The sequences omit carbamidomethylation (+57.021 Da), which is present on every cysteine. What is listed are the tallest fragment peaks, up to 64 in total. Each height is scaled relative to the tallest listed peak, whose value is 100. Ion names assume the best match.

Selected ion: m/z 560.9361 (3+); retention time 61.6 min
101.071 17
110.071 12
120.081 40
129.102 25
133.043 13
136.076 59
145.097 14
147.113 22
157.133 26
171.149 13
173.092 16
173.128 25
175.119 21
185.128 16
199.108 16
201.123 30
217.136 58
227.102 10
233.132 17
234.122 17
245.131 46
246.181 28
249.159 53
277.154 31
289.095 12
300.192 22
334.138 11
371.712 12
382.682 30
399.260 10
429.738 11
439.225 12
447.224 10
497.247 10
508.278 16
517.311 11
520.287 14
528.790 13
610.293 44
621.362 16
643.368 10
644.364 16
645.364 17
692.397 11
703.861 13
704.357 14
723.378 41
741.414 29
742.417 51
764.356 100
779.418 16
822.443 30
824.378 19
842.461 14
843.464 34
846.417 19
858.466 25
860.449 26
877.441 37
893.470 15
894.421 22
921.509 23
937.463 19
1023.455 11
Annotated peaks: 147.113 = y1 | 246.181 = y2 | 508.278 = y4 | 621.362 = y5 | 692.397 = y6 | 779.418 = y7 | 893.470 = y8 | 289.095 = b3 | 129.102 = y1-H2O | 101.071 = a2 | 120.081 = immonium F | 133.043 = immonium C(cam)
Possible peptides:
1) AGCVNNATNSAIFDVK (prob. 0.90)
PTMs: only the fixed ones
Chemical formula: C70H113N21O25S
Calculated monoisotopic mass: 1679.7937 Da
Mass error: -4.3 ppm
Bond coverage: 8 of 15
Measured neutral mass: 1679.786 Da
Stretches of unproven order: A1-C3, V4-T8, F13-D14
Likely interfering peptide: SIVVLGSGAYR, 2+, precursor 561.32. Ions: 175.119 = y1 | 201.123 = b2 | 300.192 = b3 | 399.260 = b4 | 610.293 = y6 | 723.378 = y7 | 822.443 = y8 | 921.509 = y9

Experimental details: The proteins underwent trypsin digestion. The peptide ions were fragmented by HCD; the mass spectrometer was Orbitrap Exploris 480.